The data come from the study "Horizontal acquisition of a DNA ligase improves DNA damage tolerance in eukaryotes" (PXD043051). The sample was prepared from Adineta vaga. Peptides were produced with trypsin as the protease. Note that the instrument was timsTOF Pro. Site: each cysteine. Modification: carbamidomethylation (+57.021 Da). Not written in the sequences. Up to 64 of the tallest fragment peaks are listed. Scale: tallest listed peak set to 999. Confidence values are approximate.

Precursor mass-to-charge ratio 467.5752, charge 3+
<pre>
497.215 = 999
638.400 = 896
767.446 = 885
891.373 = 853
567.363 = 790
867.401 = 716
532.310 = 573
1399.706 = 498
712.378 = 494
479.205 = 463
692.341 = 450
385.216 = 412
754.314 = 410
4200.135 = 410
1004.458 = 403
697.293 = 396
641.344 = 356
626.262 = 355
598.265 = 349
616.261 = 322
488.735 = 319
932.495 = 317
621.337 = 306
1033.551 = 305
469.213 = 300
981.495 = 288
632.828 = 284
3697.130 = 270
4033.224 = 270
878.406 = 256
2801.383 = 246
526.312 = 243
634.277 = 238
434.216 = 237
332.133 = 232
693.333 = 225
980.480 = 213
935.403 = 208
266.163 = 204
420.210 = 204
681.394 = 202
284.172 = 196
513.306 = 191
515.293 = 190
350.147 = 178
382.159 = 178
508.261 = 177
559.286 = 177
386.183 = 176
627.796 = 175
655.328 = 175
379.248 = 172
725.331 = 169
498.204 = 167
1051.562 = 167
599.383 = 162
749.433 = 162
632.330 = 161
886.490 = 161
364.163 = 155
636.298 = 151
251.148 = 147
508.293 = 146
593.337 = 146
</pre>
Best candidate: HPDFHEAGIIHK, 0.50 or HPDFHEAGLIHK, 0.50
Mass alone cannot separate the I and L versions.
Fragment ions for the first candidate:
<pre>
497.215 = 999 = b4
638.400 = 896 = y6
767.446 = 885 = y7
891.373 = 853 = b8
567.363 = 790 = y5
867.401 = 716 = ?
532.310 = 573 = ?
1399.706 = 498 = ?
712.378 = 494 = ?
479.205 = 463 = b4-H2O
692.341 = 450 = ?
385.216 = 412 = ?
754.314 = 410 = ?
4200.135 = 410 = ?
1004.458 = 403 = b9
697.293 = 396 = internal PDFHEA
641.344 = 356 = ?
626.262 = 355 = internal PDFHE
598.265 = 349 = ?
616.261 = 322 = b5-H2O
488.735 = 319 = ?
932.495 = 317 = ?
621.337 = 306 = ?
1033.551 = 305 = y9-H2O
469.213 = 300 = ?
981.495 = 288 = ?
632.828 = 284 = ?
3697.130 = 270 = ?
4033.224 = 270 = ?
878.406 = 256 = ?
2801.383 = 246 = ?
526.312 = 243 = ?
634.277 = 238 = b5
434.216 = 237 = ?
332.133 = 232 = b3-H2O
693.333 = 225 = ?
980.480 = 213 = ?
935.403 = 208 = ?
266.163 = 204 = y2-H2O
420.210 = 204 = ?
681.394 = 202 = ?
284.172 = 196 = y2
513.306 = 191 = ?
515.293 = 190 = ?
350.147 = 178 = b3
382.159 = 178 = b6^2
508.261 = 177 = ?
559.286 = 177 = ?
386.183 = 176 = ?
627.796 = 175 = b11^2
655.328 = 175 = ?
379.248 = 172 = y3-H2O
725.331 = 169 = ?
498.204 = 167 = ?
1051.562 = 167 = y9
599.383 = 162 = ?
749.433 = 162 = y7-H2O
632.330 = 161 = y11^2
886.490 = 161 = y8-H2O
364.163 = 155 = ?
636.298 = 151 = ?
251.148 = 147 = ?
508.293 = 146 = ?
593.337 = 146 = ?
</pre>